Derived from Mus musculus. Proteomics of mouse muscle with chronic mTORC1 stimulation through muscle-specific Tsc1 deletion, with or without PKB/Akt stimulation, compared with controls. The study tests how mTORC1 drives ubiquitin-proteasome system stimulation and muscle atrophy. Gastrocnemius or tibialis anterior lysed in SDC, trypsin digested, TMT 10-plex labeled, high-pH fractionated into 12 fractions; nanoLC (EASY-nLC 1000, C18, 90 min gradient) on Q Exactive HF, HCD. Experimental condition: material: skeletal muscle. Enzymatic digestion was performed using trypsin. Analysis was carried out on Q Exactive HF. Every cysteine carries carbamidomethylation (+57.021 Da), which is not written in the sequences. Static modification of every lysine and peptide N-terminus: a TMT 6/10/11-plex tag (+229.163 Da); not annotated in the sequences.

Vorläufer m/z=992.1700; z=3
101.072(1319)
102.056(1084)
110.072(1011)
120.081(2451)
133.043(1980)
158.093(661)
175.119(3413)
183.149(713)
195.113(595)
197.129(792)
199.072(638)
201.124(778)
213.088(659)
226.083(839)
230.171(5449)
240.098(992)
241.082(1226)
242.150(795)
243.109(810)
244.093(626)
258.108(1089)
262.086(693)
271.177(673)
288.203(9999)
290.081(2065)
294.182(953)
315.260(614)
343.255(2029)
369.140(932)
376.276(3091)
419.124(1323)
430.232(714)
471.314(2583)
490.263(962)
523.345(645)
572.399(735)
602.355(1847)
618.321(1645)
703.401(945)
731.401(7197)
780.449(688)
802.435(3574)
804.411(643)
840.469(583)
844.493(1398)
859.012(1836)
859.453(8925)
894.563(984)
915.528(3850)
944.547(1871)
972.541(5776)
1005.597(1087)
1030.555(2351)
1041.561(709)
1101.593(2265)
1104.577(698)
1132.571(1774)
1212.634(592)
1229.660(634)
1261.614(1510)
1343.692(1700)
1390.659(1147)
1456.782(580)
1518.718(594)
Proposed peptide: LQMEAGLCEEQLNQADALLQSDIR (0.99)
Modifications: only the fixed ones | Share of listed intensity explained: 79% | Backbone bonds with an ion: 21 of 23 | Taxon: Mus musculus | Stretches of unproven order: S21-D22
Ions assigned: 101.072 (Imm-Q) | 102.056 (Imm-E) | 133.043 (Imm-C(cam)) | 158.093 (y1-NH3+) | 175.119 (y1+) | 230.171 (intact tag) | 240.098 (int EQ-H2O) | 242.150 (int QL) | 243.109 (int NQ) | 258.108 (int EQ) | 262.086 (int CE-CO) | 271.177 (y2-NH3+) | 288.203 (y2+) | 290.081 (int CE) | 315.260 (a1+) | 343.255 (b1+) | 419.124 (int CEE) | 471.314 (b2+) | 490.263 (y4+) | 602.355 (b3+) | 618.321 (y5+) | 703.401 (a4+) | 731.401 (b4+) | 802.435 (b5+) | 844.493 (y7+) | 859.453 (b6+) | 915.528 (y8+) | 944.547 (a7+) | 972.541 (b7+) | 1030.555 (y9+) | 1101.593 (y10+) | 1104.577 (a8+) | 1132.571 (b8+) | 1212.634 (y11-NH3+) | 1229.660 (y11+) | 1261.614 (b9+) | 1343.692 (y12+) | 1390.659 (b10+) | 1456.782 (y13+) | 1518.718 (b11+)